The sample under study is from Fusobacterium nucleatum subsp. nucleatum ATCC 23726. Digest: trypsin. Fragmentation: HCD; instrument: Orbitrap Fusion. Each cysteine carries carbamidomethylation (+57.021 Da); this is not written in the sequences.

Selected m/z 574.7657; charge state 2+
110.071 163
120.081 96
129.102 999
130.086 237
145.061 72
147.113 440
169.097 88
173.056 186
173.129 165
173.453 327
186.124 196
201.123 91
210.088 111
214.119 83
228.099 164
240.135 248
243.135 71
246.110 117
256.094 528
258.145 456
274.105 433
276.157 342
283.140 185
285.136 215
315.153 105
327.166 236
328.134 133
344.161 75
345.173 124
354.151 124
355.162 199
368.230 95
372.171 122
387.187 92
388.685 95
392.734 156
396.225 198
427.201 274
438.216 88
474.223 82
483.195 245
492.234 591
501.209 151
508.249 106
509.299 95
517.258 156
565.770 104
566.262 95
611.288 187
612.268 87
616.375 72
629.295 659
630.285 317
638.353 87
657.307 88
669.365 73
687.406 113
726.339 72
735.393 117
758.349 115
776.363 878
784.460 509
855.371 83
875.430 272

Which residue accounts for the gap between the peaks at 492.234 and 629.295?
The residue matching the gap of 137.061 is histidine (H), residue mass 137.059.

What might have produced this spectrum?
N[Deamidated]GTVFHSEEK
Match probability: 0.99
Other candidates: n/a

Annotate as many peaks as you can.
129.102 is y1-H2O | 776.363 is y6 | 629.295 is y5 | 492.234 is y4 | 256.094 is b3-H2O | 258.145 is y2-H2O | 147.113 is y1 | 274.105 is b3 | 276.157 is y2 | 875.430 is y7 | 130.086 is y1-NH3 | 285.136 is int(FH) | 355.162 is b4-H2O | 611.288 is y5-H2O | 173.056 is b2 | 173.129 is int(TV-CO) | 110.071 is imm. H | 517.258 is y9++ | 501.209 is int(FHSE) | 372.171 is int(FHS) | 246.110 is a3 | 758.349 is y6-H2O | 508.249 is y9-H2O++ | 315.153 is y5++ | 565.770 is prec-H2O++ | 120.081 is imm. F | 566.262 is prec-NH3++ | 388.685 is y6++ | 387.187 is y3-H2O | 201.123 is int(TV) | 438.216 is y7++ | 657.307 is b6 | 612.268 is y5-NH3 | 855.371 is b8-H2O | 474.223 is y4-H2O | 145.061 is a2

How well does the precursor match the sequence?
That is an error of +2.0 ppm, since the calculated m/z is 574.7646.

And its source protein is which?
Rubredoxin (rbr, D5RD91), residues 140 to 149.

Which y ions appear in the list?
y1, y2, y4, y5, y6, y7 and y9.